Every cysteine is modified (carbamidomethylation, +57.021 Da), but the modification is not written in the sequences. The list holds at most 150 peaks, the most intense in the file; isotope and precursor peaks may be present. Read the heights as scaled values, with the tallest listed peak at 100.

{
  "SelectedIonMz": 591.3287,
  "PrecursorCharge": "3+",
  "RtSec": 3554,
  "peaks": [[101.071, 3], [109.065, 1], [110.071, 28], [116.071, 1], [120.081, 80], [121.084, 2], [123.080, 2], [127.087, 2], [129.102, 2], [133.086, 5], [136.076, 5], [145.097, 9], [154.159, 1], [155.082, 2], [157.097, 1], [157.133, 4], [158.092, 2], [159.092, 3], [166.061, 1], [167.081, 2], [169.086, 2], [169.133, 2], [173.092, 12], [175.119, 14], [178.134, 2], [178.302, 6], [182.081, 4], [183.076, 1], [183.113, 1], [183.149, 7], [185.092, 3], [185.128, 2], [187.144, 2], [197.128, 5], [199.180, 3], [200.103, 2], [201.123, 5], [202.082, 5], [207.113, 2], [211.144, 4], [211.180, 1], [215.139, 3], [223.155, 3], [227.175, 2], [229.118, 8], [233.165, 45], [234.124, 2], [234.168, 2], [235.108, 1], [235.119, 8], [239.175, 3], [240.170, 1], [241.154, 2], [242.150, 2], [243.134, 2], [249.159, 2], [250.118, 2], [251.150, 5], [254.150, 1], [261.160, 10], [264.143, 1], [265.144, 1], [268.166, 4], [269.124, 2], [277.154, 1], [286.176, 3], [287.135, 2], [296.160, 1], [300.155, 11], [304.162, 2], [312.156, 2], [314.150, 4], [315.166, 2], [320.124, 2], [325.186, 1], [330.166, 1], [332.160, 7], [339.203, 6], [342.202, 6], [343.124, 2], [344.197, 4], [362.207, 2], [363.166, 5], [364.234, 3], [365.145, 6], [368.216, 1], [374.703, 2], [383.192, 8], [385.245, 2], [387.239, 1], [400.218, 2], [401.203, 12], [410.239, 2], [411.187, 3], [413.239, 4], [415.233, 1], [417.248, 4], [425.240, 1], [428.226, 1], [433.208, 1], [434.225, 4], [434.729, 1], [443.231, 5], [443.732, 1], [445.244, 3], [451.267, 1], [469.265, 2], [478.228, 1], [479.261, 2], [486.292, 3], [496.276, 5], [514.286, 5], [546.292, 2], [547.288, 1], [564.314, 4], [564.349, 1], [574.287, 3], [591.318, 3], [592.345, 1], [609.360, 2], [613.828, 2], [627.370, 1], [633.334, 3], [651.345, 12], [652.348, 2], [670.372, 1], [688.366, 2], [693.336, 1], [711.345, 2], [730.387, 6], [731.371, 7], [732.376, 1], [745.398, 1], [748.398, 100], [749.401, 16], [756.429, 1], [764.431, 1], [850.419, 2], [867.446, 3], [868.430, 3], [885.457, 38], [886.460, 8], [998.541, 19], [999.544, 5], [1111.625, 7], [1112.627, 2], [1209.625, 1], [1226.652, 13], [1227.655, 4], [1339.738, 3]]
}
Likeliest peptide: FLTAIDLLHPSFLER
Estimated confidence: almost certain
PTMs: none
Intensity explained: 79%
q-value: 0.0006
From protein: Glutathione S-transferase kappa (O3P69_016618, A0AAW0SYR2)
Position in protein: 88-102
Protein's organism: Scylla paramamosain
Measured neutral mass: 1770.964 Da
Order not fixed by the main ion series: F1-L2
Peaks accounted for:
ion	m/z
H immonium	110.071
F immonium	120.081
F immonium iso1	121.084
internal TA-CO	145.097
internal TA-H2O	155.082
internal PS-CO	157.097
internal AI-CO	157.133
y1-NH3	158.092
internal PS-H2O	167.081
internal TA	173.092
y1	175.119
internal PS	185.092
internal AI	185.128
internal LT-CO	187.144
internal LT-H2O	197.128
internal LL-CO	199.180
internal ID-CO	201.123
internal SF-CO	207.113
internal LT	215.139
internal LH-CO	223.155
internal LL	227.175
internal ID	229.118
a2	233.165
a2 iso1	234.168
internal SF	235.108
internal HP	235.119
internal LE	243.134
internal LH	251.150
b2	261.160
internal LTA-H2O	268.166
internal LTA	286.176
y2-NH3	287.135
internal AID	300.155
y2	304.162
internal PSF-H2O	314.150
internal PSF	332.160
internal IDL	342.202
b3-H2O	344.197
b3	362.207
internal LLH	364.234
y6(2+)	374.703
y3-NH3	400.218
internal TAID	401.203
internal AIDL	413.239
b4-H2O	415.233
y3	417.248
y7-H2O(2+)	434.225
y7-H2O(2+) iso1	434.729
y7(2+)	443.231
y7(2+) iso1	443.732
internal PSFL	445.244
internal DLLH	479.261
y4-NH3	547.288
y4	564.314
internal PSFLE	574.287
y10(2+)	613.828
y5-H2O	633.334
y5	651.345
y5 iso1	652.348
y11(2+)	670.372
y6-H2O	730.387
y6-NH3	731.371
y6-NH3 iso1	732.376
y6	748.398
y6 iso1	749.401
b7-H2O	756.429
y7-H2O	867.446
y7-NH3	868.430
y7	885.457
y7 iso1	886.460
y8	998.541
y8 iso1	999.544
y9	1111.625
y9 iso1	1112.627
y10-NH3	1209.625
y10	1226.652
y10 iso1	1227.655
y11	1339.738

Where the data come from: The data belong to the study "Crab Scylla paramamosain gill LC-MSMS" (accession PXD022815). The biological source of the sample is Scylla paramamosain. Peptides were produced with trypsin as the protease. The instrument in this experiment was Orbitrap Fusion Lumos; ions were fragmented by HCD.